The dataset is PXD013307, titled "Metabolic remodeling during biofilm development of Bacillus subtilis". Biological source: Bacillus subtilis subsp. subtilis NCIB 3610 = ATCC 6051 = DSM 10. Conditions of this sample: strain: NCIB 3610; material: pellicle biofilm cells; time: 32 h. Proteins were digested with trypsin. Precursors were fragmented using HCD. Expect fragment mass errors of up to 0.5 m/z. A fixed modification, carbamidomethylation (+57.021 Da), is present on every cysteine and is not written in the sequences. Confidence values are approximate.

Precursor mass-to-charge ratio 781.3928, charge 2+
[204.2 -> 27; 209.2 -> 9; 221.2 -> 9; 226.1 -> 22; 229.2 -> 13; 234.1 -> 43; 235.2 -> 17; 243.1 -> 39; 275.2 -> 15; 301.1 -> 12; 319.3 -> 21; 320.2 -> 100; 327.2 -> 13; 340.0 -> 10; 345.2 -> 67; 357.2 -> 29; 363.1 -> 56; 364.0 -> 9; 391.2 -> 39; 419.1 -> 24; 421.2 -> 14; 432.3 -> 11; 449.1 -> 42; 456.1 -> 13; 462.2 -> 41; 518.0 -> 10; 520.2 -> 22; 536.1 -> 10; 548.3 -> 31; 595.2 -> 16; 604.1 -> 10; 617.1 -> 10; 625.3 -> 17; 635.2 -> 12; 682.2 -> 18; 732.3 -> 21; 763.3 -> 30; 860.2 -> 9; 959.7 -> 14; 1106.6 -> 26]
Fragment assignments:
204.2  y2
319.3  y3
432.3  y4
595.2  y5
732.3  y6
959.7  y8
1106.6  y9
243.1  b2
357.2  b3
456.1  b4
301.1  y3-H2O
226.1  b2-NH3
340.0  b3-NH3
Hits: {"NQNVFVQHYIDGK": 0.99}
Modified residues: none; Molecular formula: C70H104N20O21; Monoisotopic mass: 1560.7685 Da; Matched intensity: 27%; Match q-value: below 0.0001; From protein: Putative cysteine ligase BshC (bshC, P55342); Position in protein: 10-22; Protein's organism: Bacillus subtilis; Observed mass: 1560.771 Da